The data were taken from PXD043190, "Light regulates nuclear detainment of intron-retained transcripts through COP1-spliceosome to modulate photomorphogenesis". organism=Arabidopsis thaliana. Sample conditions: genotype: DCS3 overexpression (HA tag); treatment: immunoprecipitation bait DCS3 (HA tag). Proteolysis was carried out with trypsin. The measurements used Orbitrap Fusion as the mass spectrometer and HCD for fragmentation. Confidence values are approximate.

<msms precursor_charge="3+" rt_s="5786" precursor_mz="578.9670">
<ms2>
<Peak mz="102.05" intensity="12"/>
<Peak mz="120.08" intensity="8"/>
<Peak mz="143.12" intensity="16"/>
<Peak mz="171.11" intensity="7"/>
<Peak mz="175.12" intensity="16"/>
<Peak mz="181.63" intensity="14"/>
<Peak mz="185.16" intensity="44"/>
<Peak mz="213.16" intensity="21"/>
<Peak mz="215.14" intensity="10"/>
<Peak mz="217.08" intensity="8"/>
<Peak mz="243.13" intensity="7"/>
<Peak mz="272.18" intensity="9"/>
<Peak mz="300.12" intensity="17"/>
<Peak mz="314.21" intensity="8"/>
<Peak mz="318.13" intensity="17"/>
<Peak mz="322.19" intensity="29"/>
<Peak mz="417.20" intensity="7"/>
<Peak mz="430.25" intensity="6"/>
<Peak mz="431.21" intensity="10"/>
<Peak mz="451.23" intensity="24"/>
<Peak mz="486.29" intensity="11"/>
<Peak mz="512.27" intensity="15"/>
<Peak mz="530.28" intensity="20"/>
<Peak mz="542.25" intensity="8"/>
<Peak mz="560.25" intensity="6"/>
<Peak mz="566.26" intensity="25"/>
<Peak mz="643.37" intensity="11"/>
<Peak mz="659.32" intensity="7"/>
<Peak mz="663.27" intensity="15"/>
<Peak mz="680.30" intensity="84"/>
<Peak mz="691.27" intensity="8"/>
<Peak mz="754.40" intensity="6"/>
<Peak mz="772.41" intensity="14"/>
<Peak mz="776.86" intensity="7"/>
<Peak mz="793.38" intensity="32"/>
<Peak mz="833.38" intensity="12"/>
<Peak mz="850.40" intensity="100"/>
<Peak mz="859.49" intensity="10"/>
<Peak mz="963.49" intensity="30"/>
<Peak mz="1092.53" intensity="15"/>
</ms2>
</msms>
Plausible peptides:
- IVTSEIELGLNDEFR, 0.99
Formula: C76H123N19O27; Monoisotopic mass: 1733.8836 Da; Matched intensity: 89%; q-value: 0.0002; Measured neutral mass: 1733.879 Da
Labelled peaks: 102.05 = imm E, 120.08 = imm F, 143.12 = internal LG-CO, 171.11 = internal LG, 175.12 = y1, 185.16 = a2, 213.16 = b2, 215.14 = internal EI-CO, 217.08 = internal SE, 243.13 = internal EI, 300.12 = internal TSE-H2O, 314.21 = b3, 318.13 = internal TSE, 322.19 = y2, 417.20 = y7-NH3^2, 431.21 = internal TSEI, 451.23 = y3, 512.27 = b5-H2O, 530.28 = b5, 566.26 = y4, 643.37 = b6, 659.32 = y11-NH3^2, 663.27 = y5-NH3, 680.30 = y5, 754.40 = b7-H2O, 772.41 = b7, 793.38 = y6, 833.38 = y7-NH3, 850.40 = y7, 963.49 = y8, 1092.53 = y9